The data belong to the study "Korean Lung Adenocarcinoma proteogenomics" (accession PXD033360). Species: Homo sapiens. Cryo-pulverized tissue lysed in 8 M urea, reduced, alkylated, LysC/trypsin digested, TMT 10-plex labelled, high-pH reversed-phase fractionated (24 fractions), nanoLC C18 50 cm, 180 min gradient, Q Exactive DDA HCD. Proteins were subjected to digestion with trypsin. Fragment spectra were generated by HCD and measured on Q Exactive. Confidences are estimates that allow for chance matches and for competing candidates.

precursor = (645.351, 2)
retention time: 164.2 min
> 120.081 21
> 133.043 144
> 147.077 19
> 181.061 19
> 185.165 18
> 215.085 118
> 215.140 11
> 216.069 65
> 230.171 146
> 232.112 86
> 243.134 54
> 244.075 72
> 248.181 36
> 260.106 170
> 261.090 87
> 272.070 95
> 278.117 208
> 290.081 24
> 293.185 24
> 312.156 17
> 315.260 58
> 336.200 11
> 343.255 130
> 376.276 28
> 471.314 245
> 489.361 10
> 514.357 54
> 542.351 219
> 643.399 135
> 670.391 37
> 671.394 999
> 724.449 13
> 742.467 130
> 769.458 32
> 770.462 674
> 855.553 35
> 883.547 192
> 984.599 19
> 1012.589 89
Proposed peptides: {"(+229.16)-LQAEVLEC(+57.02)V": "99%"}
Mods: a TMT 6/10/11-plex tag on the N-terminus and carbamidomethylation on C8; Formula: C53[13C]4H97N12[15N]O18S; Monoisotopic mass: 1288.6900 Da; Intensity explained: 84%; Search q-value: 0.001; Taxon: Homo sapiens; Neutral mass: 1288.687 Da; Cleavage: one end was not made by the enzyme
Annotation: immonium C(cam) 133.043, int LE-CO 215.140, tag ion 230.171, int LE 243.134, y2-H2O 260.106, int EC(+57.02)-H2O 272.070, y2 278.117, int EC(+57.02) 290.081, a1 315.260, b1 343.255, b2 471.314, a3 514.357, b3 542.351, a4 643.399, b4 671.394, a5 742.467, b5 770.462, a6 855.553, b6 883.547, a7 984.599, b7 1012.589